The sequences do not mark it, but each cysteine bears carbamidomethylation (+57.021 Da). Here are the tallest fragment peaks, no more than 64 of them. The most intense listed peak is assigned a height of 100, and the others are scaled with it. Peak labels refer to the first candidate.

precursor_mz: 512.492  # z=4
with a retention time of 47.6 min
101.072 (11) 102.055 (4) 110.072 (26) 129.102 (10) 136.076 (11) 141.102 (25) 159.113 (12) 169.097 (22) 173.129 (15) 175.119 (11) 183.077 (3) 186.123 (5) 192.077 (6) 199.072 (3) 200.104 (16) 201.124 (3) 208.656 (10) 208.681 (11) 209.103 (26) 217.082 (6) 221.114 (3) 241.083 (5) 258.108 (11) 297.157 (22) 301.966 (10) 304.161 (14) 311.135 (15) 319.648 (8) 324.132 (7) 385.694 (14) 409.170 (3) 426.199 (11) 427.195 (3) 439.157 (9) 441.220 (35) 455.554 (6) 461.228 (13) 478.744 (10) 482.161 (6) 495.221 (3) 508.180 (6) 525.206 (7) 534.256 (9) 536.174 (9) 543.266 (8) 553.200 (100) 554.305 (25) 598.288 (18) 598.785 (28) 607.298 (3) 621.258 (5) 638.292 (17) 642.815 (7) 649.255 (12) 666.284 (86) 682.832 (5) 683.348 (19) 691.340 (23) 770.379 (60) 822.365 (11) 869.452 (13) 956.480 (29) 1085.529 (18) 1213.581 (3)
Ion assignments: 553.200 is b5, 666.284 is b6, 770.379 is y6, 441.220 is y3, 956.480 is y8, 598.785 is y10-NH3^2, 209.103 is b2, 110.072 is immonium H, 141.102 is PA-CO internal, 554.305 is y4, 691.340 is y12^2, 169.097 is PA internal, 297.157 is PAQ internal, 683.348 is y5, 598.288 is y10-H2O^2, 1085.529 is y9, 638.292 is a6, 200.104 is AQ internal, 385.694 is y6^2, 304.161 is y2, 869.452 is y7, 461.228 is y12^3, 649.255 is b6-NH3, 426.199 is PAQE internal, 175.119 is y1, 258.108 is QE internal, 101.072 is immonium Q, 478.744 is y8^2, 534.256 is y9-H2O^2, 439.157 is b4, 536.174 is b5-NH3, 543.266 is y9^2, 642.815 is y11^2, 525.206 is a5, 324.132 is b3, 482.161 is HDDN internal, 217.082 is ES internal, 682.832 is y12-NH3^2, 102.055 is immonium E, 199.072 is ES-H2O internal, 221.114 is y3^2, 607.298 is y10^2, 1213.581 is y10
Match: AHDDNLPAQESVSELHER
Estimated confidence: 99%
Molecular formula: C84H131N27O33
Share of listed intensity explained: 83%
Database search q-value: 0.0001
Measured neutral mass: 2045.939 Da
Order not fixed by the main ion series: A1-H2

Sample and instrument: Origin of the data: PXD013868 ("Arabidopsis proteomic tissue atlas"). Sample source (organism): Arabidopsis thaliana. Sample details: strain: Columbia-0; genotype: wild type. Peptides were generated by digestion with trypsin. Instrument and fragmentation method: Q Exactive HF, HCD.